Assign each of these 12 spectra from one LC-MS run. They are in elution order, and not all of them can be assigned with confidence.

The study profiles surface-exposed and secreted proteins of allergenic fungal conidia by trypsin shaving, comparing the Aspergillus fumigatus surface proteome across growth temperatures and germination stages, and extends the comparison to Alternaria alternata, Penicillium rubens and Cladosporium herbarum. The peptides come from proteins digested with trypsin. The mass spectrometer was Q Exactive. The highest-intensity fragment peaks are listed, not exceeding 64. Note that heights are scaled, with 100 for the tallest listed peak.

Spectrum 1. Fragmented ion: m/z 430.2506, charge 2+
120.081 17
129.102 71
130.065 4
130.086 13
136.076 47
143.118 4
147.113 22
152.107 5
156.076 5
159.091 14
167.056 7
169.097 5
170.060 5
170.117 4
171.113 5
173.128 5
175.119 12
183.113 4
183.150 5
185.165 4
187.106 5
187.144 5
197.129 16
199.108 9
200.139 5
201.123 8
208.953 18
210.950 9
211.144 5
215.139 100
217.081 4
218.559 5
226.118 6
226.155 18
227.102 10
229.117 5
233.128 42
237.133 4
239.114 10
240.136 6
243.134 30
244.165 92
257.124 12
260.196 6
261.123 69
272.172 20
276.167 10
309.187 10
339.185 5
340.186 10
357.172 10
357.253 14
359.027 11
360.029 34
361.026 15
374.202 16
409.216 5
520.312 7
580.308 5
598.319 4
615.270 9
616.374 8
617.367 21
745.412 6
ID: LEPYLPK, very high, 98%
Chemical formula: C42H66N8O11; Monoisotopic mass: 858.4851 Da; Backbone bonds with an ion: 5 of 6; Termini: one end was not made by the enzyme; Order not fixed by the main ion series: L1-E2
Annotation:
* 215.139 = a2
* 244.165 = y2
* 129.102 = y1-H2O
* 136.076 = Imm-Y
* 243.134 = b2
* 147.113 = y1
* 617.367 = y5
* 226.155 = y2-H2O
* 357.253 = y3
* 130.086 = y1-NH3
* 309.187 = y5 2+
* 340.186 = b3
* 520.312 = y4
* 598.319 = b5-H2O

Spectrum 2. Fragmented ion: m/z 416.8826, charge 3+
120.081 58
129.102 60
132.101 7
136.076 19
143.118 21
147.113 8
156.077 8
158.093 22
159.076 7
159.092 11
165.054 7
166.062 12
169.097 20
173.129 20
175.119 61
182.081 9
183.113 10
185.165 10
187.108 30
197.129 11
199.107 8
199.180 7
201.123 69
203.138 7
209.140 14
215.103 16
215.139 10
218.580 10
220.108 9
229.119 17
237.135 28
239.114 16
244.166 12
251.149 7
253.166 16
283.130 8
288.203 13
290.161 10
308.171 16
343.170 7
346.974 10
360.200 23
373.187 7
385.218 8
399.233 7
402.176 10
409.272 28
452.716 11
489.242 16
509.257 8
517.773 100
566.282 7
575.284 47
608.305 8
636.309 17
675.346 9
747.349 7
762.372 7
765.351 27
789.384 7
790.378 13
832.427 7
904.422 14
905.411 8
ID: VDLREFENAR, very high, 99%
Chemical formula: C53H85N17O18; Monoisotopic mass: 1247.6258 Da; Backbone bonds with an ion: 7 of 9; Termini: one end was not made by the enzyme; Order not fixed by the main ion series: L3-R4, N8-A9
Annotation:
* 517.773 = y8 2+
* 201.123 = DL-CO internal
* 175.119 = y1
* 120.081 = Imm-F
* 575.284 = y9 2+
* 187.108 = a2
* 765.351 = y6
* 360.200 = y3
* 158.093 = y1-NH3
* 636.309 = y5
* 229.119 = DL internal
* 489.242 = y4
* 215.103 = b2
* 904.422 = y7-NH3
* 452.716 = y7-NH3 2+
* 509.257 = y8-NH3 2+
* 385.218 = DLR internal
* 566.282 = y9-H2O 2+
* 399.233 = LRE internal
* 343.170 = y3-NH3

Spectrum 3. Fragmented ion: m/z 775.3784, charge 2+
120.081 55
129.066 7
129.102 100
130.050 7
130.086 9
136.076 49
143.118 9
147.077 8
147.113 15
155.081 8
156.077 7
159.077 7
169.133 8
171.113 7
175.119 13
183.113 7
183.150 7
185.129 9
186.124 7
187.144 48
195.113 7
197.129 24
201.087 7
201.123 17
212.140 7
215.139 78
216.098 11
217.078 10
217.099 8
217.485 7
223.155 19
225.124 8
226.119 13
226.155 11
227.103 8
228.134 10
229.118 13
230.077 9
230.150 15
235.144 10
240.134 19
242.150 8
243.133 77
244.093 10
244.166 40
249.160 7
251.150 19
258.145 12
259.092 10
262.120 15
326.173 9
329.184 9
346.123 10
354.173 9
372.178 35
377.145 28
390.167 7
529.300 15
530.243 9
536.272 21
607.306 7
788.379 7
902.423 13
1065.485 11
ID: LEELYNSQDDVPK, high, 90%
Chemical formula: C67H104N16O26; Monoisotopic mass: 1548.7308 Da; Backbone bonds with an ion: 7 of 12; Termini: one end was not made by the enzyme; Order not fixed by the main ion series: L1-E2, S7-V11
Annotation:
* 129.102 = y1-H2O
* 215.139 = a2
* 243.133 = b2
* 136.076 = Imm-Y
* 244.166 = y2
* 372.178 = b3
* 147.113 = y1
* 902.423 = y8
* 226.155 = y2-H2O
* 1065.485 = y9
* 130.086 = y1-NH3
* 225.124 = b2-H2O
* 788.379 = y7

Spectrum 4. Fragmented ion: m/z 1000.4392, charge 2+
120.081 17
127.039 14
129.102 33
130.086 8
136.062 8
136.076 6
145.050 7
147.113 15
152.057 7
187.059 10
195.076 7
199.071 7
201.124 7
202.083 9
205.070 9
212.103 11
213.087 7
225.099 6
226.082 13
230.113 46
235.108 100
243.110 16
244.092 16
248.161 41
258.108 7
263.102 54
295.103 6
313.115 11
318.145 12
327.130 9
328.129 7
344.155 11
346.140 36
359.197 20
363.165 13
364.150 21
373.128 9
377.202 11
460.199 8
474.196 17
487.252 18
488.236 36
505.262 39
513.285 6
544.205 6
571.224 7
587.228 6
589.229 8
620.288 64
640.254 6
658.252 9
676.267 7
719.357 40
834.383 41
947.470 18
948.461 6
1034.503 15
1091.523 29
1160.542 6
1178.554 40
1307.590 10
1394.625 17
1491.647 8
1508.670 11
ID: DFTQNSESGSLDVDQETK, very high, 99%
Chemical formula: C81H126N22O37; Monoisotopic mass: 1998.8654 Da; Backbone bonds with an ion: 16 of 17; Termini: one end was not made by the enzyme; Order not fixed by the main ion series: D1-F2
Annotation:
* 235.108 = a2
* 620.288 = y5
* 263.102 = b2
* 230.113 = TQ internal
* 248.161 = y2
* 834.383 = y7
* 719.357 = y6
* 1178.554 = y11
* 505.262 = y4
* 488.236 = y4-NH3
* 346.140 = b3-H2O
* 129.102 = y1-H2O
* 1091.523 = y10
* 364.150 = b3
* 487.252 = y4-H2O
* 947.470 = y8
* 1394.625 = y13
* 120.081 = Imm-F
* 474.196 = b4-H2O
* 244.092 = DQ internal
* 243.110 = QN internal
* 147.113 = y1
* 1034.503 = y9
* 1508.670 = y14
* 212.103 = TQ-H2O internal
* 377.202 = y3
* 344.155 = TQN internal
* 1307.590 = y12
* 202.083 = NS internal
* 1491.647 = y14-NH3
* 589.229 = b5-NH3
* 130.086 = y1-NH3
* 258.108 = QE internal
* 201.124 = SL internal
* 1160.542 = y11-H2O

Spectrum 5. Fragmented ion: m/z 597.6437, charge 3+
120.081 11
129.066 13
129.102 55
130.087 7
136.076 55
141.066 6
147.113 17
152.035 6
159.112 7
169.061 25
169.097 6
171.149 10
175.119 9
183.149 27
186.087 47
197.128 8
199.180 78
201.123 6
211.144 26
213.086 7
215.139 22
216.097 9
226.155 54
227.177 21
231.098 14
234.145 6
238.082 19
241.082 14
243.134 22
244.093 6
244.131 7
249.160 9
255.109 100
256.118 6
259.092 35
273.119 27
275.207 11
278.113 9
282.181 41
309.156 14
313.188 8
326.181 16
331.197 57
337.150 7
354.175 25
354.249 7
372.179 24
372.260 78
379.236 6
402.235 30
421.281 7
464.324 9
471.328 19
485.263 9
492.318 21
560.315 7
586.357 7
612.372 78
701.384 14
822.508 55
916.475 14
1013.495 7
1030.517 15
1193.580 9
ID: LLEELYNSQDDVPKK, very high, 99%
Chemical formula: C79H127N19O28; Monoisotopic mass: 1789.9098 Da; Backbone bonds with an ion: 11 of 14; Termini: one end was not made by the enzyme; Order not fixed by the main ion series: S8-Q9
Annotation:
* 199.180 = a2
* 372.260 = y3
* 136.076 = Imm-Y
* 129.102 = y1-H2O
* 372.179 = LEE internal
* 227.177 = b2
* 471.328 = y4
* 147.113 = y1
* 1030.517 = y9
* 701.384 = y6
* 916.475 = y8
* 275.207 = y2
* 1193.580 = y10
* 485.263 = b4
* 130.087 = y1-NH3
* 586.357 = y5
* 354.249 = y3-H2O
* 1013.495 = y9-NH3

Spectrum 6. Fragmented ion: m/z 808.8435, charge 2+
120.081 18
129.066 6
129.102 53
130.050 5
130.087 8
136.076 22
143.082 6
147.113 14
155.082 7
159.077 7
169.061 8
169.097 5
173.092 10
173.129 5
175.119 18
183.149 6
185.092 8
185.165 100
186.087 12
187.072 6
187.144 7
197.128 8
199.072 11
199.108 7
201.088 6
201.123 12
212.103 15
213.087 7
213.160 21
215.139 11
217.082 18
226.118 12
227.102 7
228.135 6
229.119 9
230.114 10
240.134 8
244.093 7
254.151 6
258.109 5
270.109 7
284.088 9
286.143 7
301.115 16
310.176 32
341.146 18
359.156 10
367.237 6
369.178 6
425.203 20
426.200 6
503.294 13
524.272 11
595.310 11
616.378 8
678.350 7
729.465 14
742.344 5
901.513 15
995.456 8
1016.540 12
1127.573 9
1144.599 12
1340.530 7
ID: VIDDDGMEM(+15.99)AVDYK, high, 90% / VIDDDGM(+15.99)EMAVDYK, very low, 5%
Chemical formula: C67H105N15O27S2; Monoisotopic mass: 1615.6746 Da; Backbone bonds with an ion: 7 of 13; Termini: one end was not made by the enzyme; Order not fixed by the main ion series: V1-I2, D3-E8
Annotation, taking the likeliest candidate:
* 185.165 = a2
* 129.102 = y1-H2O
* 310.176 = y2
* 136.076 = Imm-Y
* 213.160 = b2
* 425.203 = y3
* 147.113 = y1
* 595.310 = y5
* 524.272 = y4
* 130.087 = y1-NH3
* 995.456 = y9-CH4SO
* 1340.530 = y12-CH4SO
* 678.350 = y6-CH4SO
* 742.344 = y6

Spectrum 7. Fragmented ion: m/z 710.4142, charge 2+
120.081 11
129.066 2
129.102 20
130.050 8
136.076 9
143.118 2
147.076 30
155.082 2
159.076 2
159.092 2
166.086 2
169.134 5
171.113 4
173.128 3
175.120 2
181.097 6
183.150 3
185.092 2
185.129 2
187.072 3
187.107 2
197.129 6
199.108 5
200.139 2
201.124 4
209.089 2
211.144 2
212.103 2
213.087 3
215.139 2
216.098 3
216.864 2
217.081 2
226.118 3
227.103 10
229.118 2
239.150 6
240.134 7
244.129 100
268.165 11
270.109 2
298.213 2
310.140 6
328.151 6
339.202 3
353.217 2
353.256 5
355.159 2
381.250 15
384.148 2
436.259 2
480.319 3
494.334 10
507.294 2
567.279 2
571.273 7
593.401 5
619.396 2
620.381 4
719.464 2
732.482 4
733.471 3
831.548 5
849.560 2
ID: QKPVAIIVPTEPQ, moderate, 75%
Annotation:
* 244.129 = y2
* 147.076 = y1
* 381.250 = PVAI internal
* 268.165 = PVA internal
* 227.103 = y2-NH3
* 494.334 = PVAII internal
* 130.050 = y1-NH3
* 571.273 = y5
* 240.134 = b2-NH3
* 197.129 = PV internal
* 181.097 = PT-H2O internal
* 310.140 = PTE-H2O internal
* 328.151 = PTE internal
* 239.150 = b2-H2O
* 831.548 = b8-H2O
* 593.401 = PVAIIV internal
* 169.134 = PV-CO internal
* 199.108 = PT internal
* 620.381 = b6-NH3
* 171.113 = VA internal
* 732.482 = b7-H2O
* 733.471 = b7-NH3
* 226.118 = y2-H2O
* 298.213 = AII internal
* 143.118 = VA-CO internal
* 619.396 = b6-H2O
* 355.159 = y3-H2O
* 507.294 = b5-NH3
* 185.129 = AI internal
* 849.560 = b8
* 436.259 = b4-NH3
* 129.066 = y1-H2O

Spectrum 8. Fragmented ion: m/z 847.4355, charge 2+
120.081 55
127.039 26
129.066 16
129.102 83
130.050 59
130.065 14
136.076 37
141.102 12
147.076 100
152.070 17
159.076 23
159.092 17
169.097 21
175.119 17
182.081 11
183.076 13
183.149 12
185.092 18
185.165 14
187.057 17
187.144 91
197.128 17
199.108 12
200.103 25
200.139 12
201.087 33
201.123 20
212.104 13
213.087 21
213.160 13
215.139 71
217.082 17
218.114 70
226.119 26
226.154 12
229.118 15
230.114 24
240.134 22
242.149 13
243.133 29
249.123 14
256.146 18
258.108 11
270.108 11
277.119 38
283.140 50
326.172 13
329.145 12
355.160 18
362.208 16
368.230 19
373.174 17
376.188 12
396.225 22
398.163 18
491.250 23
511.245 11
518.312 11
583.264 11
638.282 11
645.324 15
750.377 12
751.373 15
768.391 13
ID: TLFEVSKETAQLEAQ, low, 60%
Annotation:
* 147.076 = y1
* 187.144 = a2
* 215.139 = b2
* 218.114 = y2
* 130.050 = y1-NH3
* 120.081 = Imm-F
* 201.087 = y2-NH3
* 200.103 = y2-H2O
* 491.250 = b4
* 197.128 = b2-H2O
* 362.208 = b3
* 129.066 = y1-H2O
* 376.188 = FEV internal
* 329.145 = y3-H2O

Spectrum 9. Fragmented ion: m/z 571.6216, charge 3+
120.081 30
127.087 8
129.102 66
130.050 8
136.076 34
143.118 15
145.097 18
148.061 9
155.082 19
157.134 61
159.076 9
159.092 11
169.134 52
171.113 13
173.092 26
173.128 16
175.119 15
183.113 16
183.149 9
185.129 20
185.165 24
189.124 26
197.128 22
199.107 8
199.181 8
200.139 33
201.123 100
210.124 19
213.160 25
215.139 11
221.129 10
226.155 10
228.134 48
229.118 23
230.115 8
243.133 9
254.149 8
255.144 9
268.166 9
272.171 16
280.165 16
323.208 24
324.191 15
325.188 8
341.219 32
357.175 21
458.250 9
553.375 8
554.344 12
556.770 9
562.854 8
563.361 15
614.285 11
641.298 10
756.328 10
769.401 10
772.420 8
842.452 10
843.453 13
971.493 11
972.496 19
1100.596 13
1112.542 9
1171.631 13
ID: DIQFHDKLDDPVTAV, high, 85%
Chemical formula: C76H117N19O26; Monoisotopic mass: 1711.8417 Da; Backbone bonds with an ion: 7 of 14; Termini: one end was not made by the enzyme; Order not fixed by the main ion series: D1-I2, F4-H5, K7-D9, P11-T13, A14-V15
Annotation:
* 201.123 = a2
* 120.081 = Imm-F
* 189.124 = y2
* 229.118 = b2
* 357.175 = b3
* 171.113 = y2-H2O
* 614.285 = b10 2+
* 641.298 = b5
* 756.328 = b6
* 1112.542 = b9
* 556.770 = b9 2+

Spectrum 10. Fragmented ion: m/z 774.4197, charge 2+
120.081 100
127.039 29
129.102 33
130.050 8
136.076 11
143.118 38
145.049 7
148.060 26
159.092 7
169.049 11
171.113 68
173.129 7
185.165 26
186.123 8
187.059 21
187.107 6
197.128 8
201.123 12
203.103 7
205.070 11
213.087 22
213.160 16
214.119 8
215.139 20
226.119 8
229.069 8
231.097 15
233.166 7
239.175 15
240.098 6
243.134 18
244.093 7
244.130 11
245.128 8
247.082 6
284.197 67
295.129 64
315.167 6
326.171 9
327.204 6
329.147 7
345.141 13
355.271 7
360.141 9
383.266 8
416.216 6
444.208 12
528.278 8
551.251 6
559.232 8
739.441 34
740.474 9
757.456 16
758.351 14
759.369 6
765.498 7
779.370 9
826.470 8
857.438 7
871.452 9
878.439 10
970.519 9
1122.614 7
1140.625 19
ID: AVLVTENVDKAIFE, very high, 99%
Chemical formula: C70H114N16O23; Monoisotopic mass: 1546.8243 Da; Backbone bonds with an ion: 7 of 13; Termini: one end was not made by the enzyme; Order not fixed by the main ion series: A1-V2, T5-V8, D9-A11
Annotation:
* 120.081 = Imm-F
* 171.113 = b2
* 284.197 = b3
* 295.129 = y2
* 143.118 = a2
* 185.165 = VL-CO internal
* 148.060 = y1
* 213.087 = TE-H2O internal
* 1140.625 = b11
* 213.160 = VL internal
* 231.097 = TE internal
* 345.141 = TEN internal
* 444.208 = VTEN internal
* 201.123 = VT internal
* 244.130 = DK internal
* 826.470 = b8
* 383.266 = b4
* 130.050 = y1-H2O
* 186.123 = NV-CO internal
* 214.119 = NV internal
* 244.093 = EN internal
* 1122.614 = b11-H2O
* 329.147 = NVD internal
* 173.129 = VT-CO internal
* 355.271 = a4
* 203.103 = TE-CO internal
* 315.167 = DKA internal

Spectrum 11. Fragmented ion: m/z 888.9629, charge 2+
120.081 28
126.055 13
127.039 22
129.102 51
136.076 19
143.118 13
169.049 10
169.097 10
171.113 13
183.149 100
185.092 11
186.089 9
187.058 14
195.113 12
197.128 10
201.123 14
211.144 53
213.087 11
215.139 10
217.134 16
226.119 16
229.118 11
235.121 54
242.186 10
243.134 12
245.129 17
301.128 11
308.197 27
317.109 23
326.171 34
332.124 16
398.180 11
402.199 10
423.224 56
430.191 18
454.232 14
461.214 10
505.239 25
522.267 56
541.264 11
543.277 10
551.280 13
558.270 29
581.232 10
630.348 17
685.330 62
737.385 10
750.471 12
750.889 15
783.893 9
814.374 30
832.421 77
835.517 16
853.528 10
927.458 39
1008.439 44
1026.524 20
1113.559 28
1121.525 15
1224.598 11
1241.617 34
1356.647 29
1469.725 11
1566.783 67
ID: LPPLDQSVIEYPSRY, very high, 99%
Chemical formula: C82H125N19O25; Monoisotopic mass: 1775.9094 Da; Backbone bonds with an ion: 11 of 14; Termini: one end was not made by the enzyme; Order not fixed by the main ion series: P12-Y15
Annotation:
* 183.149 = a2
* 832.421 = y14 2+
* 1566.783 = y13
* 685.330 = y5
* 522.267 = y4
* 423.224 = PPLD internal
* 211.144 = b2
* 927.458 = y7
* 1241.617 = y10
* 326.171 = PLD internal
* 814.374 = y6
* 1356.647 = y11
* 1113.559 = y9
* 308.197 = b3
* 505.239 = y4-NH3
* 1026.524 = y8
* 136.076 = Imm-Y
* 430.191 = DQSV internal
* 454.232 = PLDQ internal
* 201.123 = LD-CO internal
* 551.280 = PPLDQ internal
* 195.113 = PP internal
* 243.134 = IE internal
* 1469.725 = y12
* 229.118 = LD internal
* 1224.598 = y10-NH3
* 185.092 = PS internal
* 541.264 = PLDQS internal
* 215.139 = IE-CO internal
* 783.893 = y13 2+

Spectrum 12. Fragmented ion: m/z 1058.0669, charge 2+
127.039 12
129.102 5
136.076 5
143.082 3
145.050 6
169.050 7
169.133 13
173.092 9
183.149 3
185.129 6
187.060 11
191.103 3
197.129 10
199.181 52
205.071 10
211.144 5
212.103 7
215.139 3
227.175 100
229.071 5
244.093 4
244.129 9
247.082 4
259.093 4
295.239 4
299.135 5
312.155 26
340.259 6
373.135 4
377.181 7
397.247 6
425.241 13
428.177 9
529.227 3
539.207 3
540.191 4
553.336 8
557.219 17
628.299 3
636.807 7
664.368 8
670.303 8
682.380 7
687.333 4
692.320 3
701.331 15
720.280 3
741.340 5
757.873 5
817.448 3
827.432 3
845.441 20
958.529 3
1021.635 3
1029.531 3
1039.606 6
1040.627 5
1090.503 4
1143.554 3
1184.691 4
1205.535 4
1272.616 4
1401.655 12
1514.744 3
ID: LLIPVDLKEYPSNEEIAAT, low, 55%
Annotation:
* 227.175 = b2
* 199.181 = a2
* 312.155 = PVD internal
* 557.219 = PSNEE internal
* 425.241 = IPVD internal
* 244.129 = y3-H2O
* 428.177 = PSNE internal
* 173.092 = y2-H2O
* 553.336 = PVDLK internal
* 670.303 = PSNEEI internal
* 682.380 = PVDLKE internal
* 340.259 = b3
* 299.135 = PSN internal
* 136.076 = Imm-Y
* 373.135 = NEE internal
* 1205.535 = y11-H2O
* 1184.691 = b10
* 191.103 = y2
* 1021.635 = b9